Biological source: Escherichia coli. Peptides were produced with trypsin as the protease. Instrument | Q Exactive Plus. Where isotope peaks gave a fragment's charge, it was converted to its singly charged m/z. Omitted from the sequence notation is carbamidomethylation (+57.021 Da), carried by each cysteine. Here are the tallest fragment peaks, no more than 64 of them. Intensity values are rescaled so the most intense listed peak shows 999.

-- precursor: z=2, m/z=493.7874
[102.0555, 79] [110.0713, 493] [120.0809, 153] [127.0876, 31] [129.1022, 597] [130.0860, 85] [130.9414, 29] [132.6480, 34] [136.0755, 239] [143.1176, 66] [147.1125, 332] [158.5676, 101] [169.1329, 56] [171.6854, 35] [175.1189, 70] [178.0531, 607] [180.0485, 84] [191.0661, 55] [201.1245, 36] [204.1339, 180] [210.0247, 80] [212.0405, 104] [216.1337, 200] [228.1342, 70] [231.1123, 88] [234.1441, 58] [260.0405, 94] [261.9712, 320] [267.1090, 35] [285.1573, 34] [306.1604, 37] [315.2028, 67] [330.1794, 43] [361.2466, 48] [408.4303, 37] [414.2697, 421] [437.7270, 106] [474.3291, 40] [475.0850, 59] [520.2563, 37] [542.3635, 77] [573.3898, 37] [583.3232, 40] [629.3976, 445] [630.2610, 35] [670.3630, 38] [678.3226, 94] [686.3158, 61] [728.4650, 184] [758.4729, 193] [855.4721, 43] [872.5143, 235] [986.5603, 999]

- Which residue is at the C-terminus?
  It is lysine (K).

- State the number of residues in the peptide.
  Number of residues: 9.

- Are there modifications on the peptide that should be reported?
  Yes, the peptide has cyclisation to pyroglutamate on the N-terminus.

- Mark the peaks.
  147.1125 y1+ +K
204.1339 y2+ +G
414.2697 y4+ +PI
542.3635 y5+ +K
629.3976 y6+ +S
315.2028 y6++
728.4650 y7+ +V
129.1022 y1-H2O+
130.0860 y1-NH3+
231.1123 a2+
330.1794 a3+
986.5603 precursor+
120.0809 Imm-F

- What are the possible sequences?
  {"[-17.0265]-QFVSKPIGK": 0.99}

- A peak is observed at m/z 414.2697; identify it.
  For m/z 414.2697, the assignment is y4+: the last 4 residues (PIGK), charge 1+.

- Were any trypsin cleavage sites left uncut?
  No missed sites.